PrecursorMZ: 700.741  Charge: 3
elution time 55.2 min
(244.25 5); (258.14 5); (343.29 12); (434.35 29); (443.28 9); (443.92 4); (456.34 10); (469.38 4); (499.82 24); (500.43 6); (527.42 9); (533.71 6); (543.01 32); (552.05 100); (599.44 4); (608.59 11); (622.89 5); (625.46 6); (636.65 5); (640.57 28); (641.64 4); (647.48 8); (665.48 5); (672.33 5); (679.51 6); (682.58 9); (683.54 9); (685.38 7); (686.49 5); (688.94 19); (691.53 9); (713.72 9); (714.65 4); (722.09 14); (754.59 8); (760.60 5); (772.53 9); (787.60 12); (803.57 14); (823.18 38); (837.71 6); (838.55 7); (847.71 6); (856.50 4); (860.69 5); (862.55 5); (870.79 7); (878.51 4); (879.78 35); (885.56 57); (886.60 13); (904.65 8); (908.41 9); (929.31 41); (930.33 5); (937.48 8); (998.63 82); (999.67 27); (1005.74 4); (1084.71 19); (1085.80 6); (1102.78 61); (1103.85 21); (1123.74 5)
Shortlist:
* (+57.02)-DIGRSVSLLPTTYIAIVPK	40%
* D(+57.02)IGRSVSLLPTTYIAIVPK	15%
The doubt is over which residue is modified.
Labelled peaks for the leading candidate: y2 at 244.25; a2 at 258.14; y3 or b3 at 343.29; b8^2 at 443.28; y4 at 456.34; b9^2 at 499.82; y5 at 527.42; y10-H2O^2 at 543.01; y10^2 at 552.05; y11^2 at 608.59; y6 or b12-H2O^2 at 640.57; b6 at 685.38; b13-H2O^2 at 722.09; b7 at 772.53; b14^2 at 787.60; y7 at 803.57; b15^2 at 823.18; y16^2 or b16^2 at 879.78; b8 at 885.56; y8 at 904.65; y17^2 at 908.41; b17^2 at 929.31; b9 at 998.63; b9+i at 999.67; y9 at 1005.74; y10-H2O at 1084.71; y10-H2O+i at 1085.80; y10 at 1102.78; y10+i at 1103.85

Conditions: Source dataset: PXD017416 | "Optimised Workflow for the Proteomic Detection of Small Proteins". Organism: Bacillus subtilis subsp. subtilis str. 168. Conditions of this sample: strain: 168 trp+; material: cells (intracellular proteins); extract: Lys-C digest; method: LTQ Orbitrap Elite, CID. Ions fragmented via CID. The fragment scans are low resolution (about ±0.5 m/z).